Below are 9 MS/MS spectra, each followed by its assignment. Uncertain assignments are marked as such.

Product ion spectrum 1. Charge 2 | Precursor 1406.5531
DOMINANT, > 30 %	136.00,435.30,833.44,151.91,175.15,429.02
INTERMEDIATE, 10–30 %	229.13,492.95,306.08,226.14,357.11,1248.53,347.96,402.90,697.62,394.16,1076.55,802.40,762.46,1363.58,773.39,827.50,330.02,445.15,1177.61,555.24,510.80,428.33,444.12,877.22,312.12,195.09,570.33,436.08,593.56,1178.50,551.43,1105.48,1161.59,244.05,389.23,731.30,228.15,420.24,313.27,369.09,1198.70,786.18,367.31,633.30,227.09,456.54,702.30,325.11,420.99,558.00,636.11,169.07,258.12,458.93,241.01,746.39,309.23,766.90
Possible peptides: unknown
Neutral mass: 2811.092 Da

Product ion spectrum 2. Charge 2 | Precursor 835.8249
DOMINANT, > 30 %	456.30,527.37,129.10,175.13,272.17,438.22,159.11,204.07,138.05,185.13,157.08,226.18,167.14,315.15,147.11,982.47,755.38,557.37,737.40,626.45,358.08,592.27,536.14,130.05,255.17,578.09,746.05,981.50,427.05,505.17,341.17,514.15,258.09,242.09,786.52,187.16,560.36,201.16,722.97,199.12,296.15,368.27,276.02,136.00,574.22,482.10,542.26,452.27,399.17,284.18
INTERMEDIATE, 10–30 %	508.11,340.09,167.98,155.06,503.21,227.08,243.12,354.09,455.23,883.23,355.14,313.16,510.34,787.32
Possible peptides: no confident match
Neutral mass: 1669.635 Da

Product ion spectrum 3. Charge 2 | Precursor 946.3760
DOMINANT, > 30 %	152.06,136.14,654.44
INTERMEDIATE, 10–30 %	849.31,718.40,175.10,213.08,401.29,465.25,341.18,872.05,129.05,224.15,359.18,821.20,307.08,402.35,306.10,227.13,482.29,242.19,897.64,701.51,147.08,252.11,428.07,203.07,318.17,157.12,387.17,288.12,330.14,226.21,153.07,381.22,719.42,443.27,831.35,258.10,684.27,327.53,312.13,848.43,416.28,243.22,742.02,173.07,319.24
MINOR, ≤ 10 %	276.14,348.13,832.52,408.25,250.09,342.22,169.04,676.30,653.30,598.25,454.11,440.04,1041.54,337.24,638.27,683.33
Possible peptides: no confident match
Neutral mass: 1890.737 Da

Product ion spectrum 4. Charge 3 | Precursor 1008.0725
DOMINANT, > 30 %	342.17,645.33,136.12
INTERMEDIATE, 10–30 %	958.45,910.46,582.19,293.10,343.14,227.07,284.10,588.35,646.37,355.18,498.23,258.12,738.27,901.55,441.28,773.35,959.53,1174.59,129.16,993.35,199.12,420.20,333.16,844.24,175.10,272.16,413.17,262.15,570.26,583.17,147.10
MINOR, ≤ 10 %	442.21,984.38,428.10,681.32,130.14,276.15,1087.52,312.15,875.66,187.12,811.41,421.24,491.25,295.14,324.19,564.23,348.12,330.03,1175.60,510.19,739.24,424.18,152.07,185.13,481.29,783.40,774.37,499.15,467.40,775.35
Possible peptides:
  (-18.01)-EEPEDVGMAPGEAS(+79.97)QGSDSEGGAQGPASASR [0.50]
  (-18.01)-EEPEDVGMAPGEASQGS(+79.97)DSEGGAQGPASASR [0.45]
  (-18.01)-EEPEDVGMAPGEASQGSDS(+79.97)EGGAQGPASASR [0.05]
Protein match: (E3-independent) E2 ubiquitin-conjugating enzyme UBE2O (Ube2o, Q6ZPJ3)
Neutral mass: 3021.196 Da
Ions assigned (top candidate): y1 175.10, y2 262.15, y3 333.16, y4 420.20, y5 491.25, y6 588.35, y7 645.33, y8 773.35, y10 901.55, y11 958.45, y12 1087.52, y13 1174.59, y21 2+ 993.35, b5 582.19, b6 681.32, b7 738.27, y6-H2O 570.26, b5-H2O 564.23, b20-H3PO4 2+ or y21-H2O 2+ 984.38, b5 isotope 583.17, y7 isotope 646.37, b7 isotope 739.24, y8 isotope 774.37, y11 isotope 959.53, y13 isotope 1175.60

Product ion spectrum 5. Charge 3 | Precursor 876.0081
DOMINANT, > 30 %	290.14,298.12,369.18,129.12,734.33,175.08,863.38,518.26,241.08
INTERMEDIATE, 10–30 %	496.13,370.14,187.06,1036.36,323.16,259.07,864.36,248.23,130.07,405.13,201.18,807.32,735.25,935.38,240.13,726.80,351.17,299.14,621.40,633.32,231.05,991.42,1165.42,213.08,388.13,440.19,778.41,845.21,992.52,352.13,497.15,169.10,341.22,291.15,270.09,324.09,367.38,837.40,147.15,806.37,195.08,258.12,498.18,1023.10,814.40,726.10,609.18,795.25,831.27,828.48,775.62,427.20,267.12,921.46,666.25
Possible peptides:
  (-18.01)-EGEAAGGDHETESTS(+79.97)DKETDIDDR [0.40]
  (-18.01)-EGEAAGGDHETEST(+79.97)SDKETDIDDR [0.30]
  (-18.01)-EGEAAGGDHETES(+79.97)TSDKETDIDDR [0.25]
Protein match: Phosphatidate cytidylyltransferase 1 (Cds1, P98191)
Neutral mass: 2625.002 Da
Ions assigned (top candidate): y1 175.08, y2 290.14, y3 405.13, y4 518.26, y5 633.32, y6 734.33, y7 863.38, y8 991.42, b2 169.10, b3 298.12, b4 369.18, b5 440.19, b9 806.37, b10 935.38, b11 1036.36, b12 1165.42, y3-NH3 388.13, b4-H2O 351.17, a3 270.09, y6 isotope 735.25, y7 isotope 864.36

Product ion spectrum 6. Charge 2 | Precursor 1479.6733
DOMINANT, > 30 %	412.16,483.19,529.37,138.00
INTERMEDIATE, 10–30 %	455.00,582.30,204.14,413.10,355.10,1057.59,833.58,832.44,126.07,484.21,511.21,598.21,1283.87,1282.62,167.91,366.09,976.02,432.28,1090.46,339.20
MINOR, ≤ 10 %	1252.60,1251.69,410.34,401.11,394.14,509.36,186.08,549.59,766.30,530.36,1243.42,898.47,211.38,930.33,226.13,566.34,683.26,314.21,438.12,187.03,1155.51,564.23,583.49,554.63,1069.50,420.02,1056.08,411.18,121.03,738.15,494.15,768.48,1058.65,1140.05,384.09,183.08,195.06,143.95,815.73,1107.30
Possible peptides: unidentified
Neutral mass: 2957.332 Da

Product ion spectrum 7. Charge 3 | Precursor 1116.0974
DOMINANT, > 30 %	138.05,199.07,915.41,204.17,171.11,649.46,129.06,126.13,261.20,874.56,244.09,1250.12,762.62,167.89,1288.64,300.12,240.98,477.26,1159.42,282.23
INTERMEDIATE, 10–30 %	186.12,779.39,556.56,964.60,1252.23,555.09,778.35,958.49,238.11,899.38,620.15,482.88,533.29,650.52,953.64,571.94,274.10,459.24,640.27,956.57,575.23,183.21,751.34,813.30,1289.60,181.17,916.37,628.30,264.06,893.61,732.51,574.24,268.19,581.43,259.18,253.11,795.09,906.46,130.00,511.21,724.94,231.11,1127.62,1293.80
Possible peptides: none found
Neutral mass: 3345.270 Da

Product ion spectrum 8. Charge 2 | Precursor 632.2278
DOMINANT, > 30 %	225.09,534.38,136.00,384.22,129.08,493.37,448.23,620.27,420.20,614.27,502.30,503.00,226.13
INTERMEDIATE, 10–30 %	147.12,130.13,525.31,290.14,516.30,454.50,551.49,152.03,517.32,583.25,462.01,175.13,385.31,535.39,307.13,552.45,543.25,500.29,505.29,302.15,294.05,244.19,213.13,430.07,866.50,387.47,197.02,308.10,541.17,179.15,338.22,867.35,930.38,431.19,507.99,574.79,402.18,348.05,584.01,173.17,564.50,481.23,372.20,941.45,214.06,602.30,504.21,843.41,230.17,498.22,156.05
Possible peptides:
  HSLS(+79.97)GSS(+79.97)PGM(+15.99)K [0.70]
  HSLSGS(+79.97)S(+79.97)PGM(+15.99)K [0.15]
  HSLS(+79.97)GS(+79.97)SPGM(+15.99)K [0.15]
Protein match: Serine/arginine repetitive matrix protein 2 (Srrm2, Q8BTI8)
Neutral mass: 1262.441 Da
Ions assigned (top candidate): y1 147.12, y2 294.05, y4 448.23, b2 225.09, b3 338.22, b4 505.29, y1-H2O 129.08, y9-H3PO4 941.45, a2 197.02, parent-H3PO4 2+ 583.25

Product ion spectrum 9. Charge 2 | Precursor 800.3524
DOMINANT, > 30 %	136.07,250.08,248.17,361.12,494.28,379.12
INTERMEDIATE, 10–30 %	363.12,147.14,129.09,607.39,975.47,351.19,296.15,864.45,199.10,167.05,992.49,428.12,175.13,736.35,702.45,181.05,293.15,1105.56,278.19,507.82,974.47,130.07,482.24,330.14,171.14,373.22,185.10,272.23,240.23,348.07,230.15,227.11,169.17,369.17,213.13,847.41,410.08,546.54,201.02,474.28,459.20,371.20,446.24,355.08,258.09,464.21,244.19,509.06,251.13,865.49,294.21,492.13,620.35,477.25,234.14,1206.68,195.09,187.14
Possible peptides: no confident match
Neutral mass: 1598.690 Da

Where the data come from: The biological material was derived from Mus musculus. The mass spectrometer was Orbitrap Fusion Lumos. Fragment masses are of low resolution, good to about 0.5 m/z.